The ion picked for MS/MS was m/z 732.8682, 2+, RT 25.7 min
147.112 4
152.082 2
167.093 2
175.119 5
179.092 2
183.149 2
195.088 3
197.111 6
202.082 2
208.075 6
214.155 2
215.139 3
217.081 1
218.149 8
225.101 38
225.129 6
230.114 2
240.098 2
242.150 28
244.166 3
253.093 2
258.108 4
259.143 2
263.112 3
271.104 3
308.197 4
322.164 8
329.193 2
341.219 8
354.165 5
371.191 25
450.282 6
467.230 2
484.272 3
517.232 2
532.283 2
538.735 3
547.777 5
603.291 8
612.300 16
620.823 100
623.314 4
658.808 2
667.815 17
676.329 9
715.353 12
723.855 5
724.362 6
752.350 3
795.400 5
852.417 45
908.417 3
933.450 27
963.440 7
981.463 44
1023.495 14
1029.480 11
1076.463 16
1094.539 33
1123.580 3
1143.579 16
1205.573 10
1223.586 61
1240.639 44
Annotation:
175.119 → y1
214.155 → a2
217.081 → internal-ES
230.114 → internal-QE-CO
240.098 → internal-QE-H2O
242.150 → b2
258.108 → internal-QE
354.165 → b3-NH3
371.191 → b3
450.282 → y3
484.272 → b4
547.777 → y9++
603.291 → y10-H2O++
612.300 → y10++
667.815 → y11-NH3++
676.329 → y11++
723.855 → precursor-H2O++
724.362 → precursor-NH3++
795.400 → y6
852.417 → y7
963.440 → y8-H2O
981.463 → y8
1094.539 → y9
1205.573 → y10-H2O
1223.586 → y10
Peptide: LQELEGESEKFR (0.99)
PTMs: none
Elemental formula: C63H101N17O23
Theoretical neutral mass: 1463.7256 Da
Explained intensity: 48%
Bond coverage: 8 of 11
Order taken from the database: E7-E9, K10-F11

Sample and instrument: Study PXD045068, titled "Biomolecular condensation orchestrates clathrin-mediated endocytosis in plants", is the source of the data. organism=Arabidopsis thaliana. Experimental condition: strain: PSB-D; material: cell suspension culture. For digestion, trypsin was used. The peptides were measured on Q Exactive.